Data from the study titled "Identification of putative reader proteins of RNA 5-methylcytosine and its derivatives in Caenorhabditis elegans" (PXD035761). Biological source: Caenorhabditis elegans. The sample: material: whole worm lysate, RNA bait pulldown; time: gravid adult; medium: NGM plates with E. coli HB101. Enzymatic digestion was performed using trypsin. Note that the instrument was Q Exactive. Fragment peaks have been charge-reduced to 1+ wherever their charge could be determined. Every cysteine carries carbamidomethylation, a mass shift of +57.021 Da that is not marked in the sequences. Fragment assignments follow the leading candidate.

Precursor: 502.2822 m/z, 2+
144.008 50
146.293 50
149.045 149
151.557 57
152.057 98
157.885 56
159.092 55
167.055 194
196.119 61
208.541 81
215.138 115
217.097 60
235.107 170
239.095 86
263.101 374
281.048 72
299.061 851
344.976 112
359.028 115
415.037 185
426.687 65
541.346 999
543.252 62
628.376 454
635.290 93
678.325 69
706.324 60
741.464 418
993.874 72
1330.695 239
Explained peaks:
y(5)+	541.346
y(6)+ +S	628.376
y(7)+ +L	741.464
b(2)+ +FD	263.101
a(2)+	235.107
Ranked matches:
* FDLSPGVLR [0.80]